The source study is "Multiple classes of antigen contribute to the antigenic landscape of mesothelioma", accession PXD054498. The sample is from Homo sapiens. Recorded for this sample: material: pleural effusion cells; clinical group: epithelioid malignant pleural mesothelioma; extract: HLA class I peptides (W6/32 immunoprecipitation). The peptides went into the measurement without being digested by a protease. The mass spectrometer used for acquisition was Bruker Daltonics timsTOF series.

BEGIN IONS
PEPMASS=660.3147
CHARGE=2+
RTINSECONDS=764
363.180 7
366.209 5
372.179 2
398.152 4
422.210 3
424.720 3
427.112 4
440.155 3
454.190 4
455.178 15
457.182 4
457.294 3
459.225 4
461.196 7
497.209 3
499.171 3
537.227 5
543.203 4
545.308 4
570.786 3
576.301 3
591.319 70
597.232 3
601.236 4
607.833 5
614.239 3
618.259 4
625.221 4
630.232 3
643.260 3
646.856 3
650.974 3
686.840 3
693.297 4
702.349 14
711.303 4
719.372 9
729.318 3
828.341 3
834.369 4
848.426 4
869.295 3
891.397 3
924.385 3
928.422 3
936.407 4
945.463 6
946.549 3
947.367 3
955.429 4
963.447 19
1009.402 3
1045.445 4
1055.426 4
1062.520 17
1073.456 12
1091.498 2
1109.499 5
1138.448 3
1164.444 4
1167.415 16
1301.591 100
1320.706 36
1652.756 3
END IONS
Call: QEVDEQPQHPL
Certainty: near certain, 99%
Formula: C56H86N16O21; Theoretical neutral mass: 1318.6153 Da; Precursor mass error: -0.4 ppm; Share of listed intensity explained: 41%; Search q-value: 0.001; Organism: Homo sapiens; Precursor neutral mass: 1318.615 Da
Fragment assignments: internal PQH (363.180); y3 (366.209); y7++ (424.720); b4-H2O (454.190); b4-NH3 (455.178); b9-H2O++ (537.227); y5 (591.319); b5 (601.236); y6-NH3 (702.349); b6-H2O (711.303); y6 (719.372); b6 (729.318); y7 (848.426); b8-H2O (936.407); y8-H2O (945.463); y8 (963.447); y9 (1062.520); b9-H2O (1073.456); b9 (1091.498)